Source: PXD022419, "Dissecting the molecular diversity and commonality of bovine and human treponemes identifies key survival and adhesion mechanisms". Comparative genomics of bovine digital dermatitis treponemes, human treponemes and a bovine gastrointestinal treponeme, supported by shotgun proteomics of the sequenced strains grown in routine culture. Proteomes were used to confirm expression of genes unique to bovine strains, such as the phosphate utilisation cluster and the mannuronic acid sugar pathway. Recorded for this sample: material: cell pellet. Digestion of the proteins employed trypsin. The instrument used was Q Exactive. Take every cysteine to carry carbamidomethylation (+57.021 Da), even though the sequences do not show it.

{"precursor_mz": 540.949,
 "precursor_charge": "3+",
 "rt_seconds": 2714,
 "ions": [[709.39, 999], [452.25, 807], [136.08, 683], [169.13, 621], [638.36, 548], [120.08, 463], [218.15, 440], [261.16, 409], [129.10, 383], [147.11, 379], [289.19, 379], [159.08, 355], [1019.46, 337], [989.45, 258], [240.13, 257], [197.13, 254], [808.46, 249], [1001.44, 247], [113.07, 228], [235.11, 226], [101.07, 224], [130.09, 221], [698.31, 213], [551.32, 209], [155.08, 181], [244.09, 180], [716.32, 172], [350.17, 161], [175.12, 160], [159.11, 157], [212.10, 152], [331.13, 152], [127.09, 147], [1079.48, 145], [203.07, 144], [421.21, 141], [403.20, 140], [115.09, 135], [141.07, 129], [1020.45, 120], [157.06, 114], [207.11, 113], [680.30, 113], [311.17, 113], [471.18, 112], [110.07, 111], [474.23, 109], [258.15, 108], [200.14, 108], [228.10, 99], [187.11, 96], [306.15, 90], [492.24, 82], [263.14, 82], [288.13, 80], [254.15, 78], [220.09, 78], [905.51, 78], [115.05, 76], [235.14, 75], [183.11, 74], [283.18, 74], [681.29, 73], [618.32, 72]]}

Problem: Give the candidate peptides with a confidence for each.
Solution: GTSDQLGGPVASVYAAK, probability 0.99

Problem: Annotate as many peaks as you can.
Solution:
mz,ion
709.39,y7
452.25,y4
136.08,Y immonium
169.13,int. PV-CO
638.36,y6
218.15,y2
129.10,y1-H2O
147.11,y1
289.19,y3
159.08,b2
240.13,int. VAS-H2O
197.13,int. PV
808.46,y8
235.11,int. YA
101.07,Q immonium
130.09,y1-NH3
551.32,y5
155.08,int. GP
244.09,int. DQ
716.32,b8
350.17,int. SVY
159.11,int. SV-CO
212.10,int. GGP
331.13,int. SDQ
127.09,int. GP-CO
203.07,int. SD
421.21,int. ASVY
141.07,b2-H2O
207.11,int. YA-CO
311.17,int. GGPV
471.18,b5-H2O
258.15,int. VAS
200.14,y2-H2O
228.10,b3-H2O
187.11,int. SV
306.15,int. YAA
263.14,int. VY
254.15,int. GPV
905.51,y9
115.05,int. GG
235.14,int. VY-CO

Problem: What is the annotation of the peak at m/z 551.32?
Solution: mz=551.32; ion=y5; description=the last 5 residues (VYAAK), charge 1+

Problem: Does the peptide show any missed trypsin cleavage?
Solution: No, none.

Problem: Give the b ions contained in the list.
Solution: b2 and b8.

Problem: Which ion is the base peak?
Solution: Peak m/z 709.39 -> y7: the last 7 residues (ASVYAAK), charge 1+.